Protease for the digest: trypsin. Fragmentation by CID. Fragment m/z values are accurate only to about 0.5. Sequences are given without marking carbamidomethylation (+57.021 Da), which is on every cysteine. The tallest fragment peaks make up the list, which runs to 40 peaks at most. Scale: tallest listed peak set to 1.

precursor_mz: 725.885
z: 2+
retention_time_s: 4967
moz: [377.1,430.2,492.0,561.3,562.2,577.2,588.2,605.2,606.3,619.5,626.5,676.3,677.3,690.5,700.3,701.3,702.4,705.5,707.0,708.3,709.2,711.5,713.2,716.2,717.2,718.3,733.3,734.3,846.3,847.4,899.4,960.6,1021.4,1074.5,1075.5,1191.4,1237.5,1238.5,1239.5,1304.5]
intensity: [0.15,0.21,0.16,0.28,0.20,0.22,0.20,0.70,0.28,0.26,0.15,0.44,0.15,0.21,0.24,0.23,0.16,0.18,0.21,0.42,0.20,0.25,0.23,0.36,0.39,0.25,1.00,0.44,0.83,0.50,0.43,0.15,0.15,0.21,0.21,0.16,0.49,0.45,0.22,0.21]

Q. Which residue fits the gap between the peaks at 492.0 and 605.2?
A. The gap comes to 113.2. The residue that fits is leucine or isoleucine (L/I), residue mass 113.1.

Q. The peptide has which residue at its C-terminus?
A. It is lysine (K).

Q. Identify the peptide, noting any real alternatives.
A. NVYDIIGDMGLLK
Est. probability: 99%
Alternatives: -

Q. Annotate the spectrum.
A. 733.3 y(7), 846.3 y(8), 605.2 b(5), 847.4 y(8) M+1, 1237.5 y(11), 1238.5 y(11) M+1, 676.3 y(6), 734.3 y(7) M+1, 717.2 parent-H2O^2, 561.3 y(5), 606.3 b(5) M+1, 619.5 y(11)^2, 700.3 b(6)-H2O, 577.2 a(5), 430.2 y(4), 1304.5 b(12), 1074.5 y(10), 588.2 b(5)-NH3, 1191.4 b(11), 492.0 b(4), 677.3 y(6) M+1, 377.1 b(3), 1021.4 b(9)

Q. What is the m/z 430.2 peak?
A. That's y(4) at m/z 430.2, in other words the last 4 residues (GLLK), charge 1+.

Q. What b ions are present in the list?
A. b3, b4, b5, b9, b11 and b12.

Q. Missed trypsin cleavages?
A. No missed cleavages.

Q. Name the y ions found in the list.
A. y4, y5, y6, y7, y8, y10 and y11.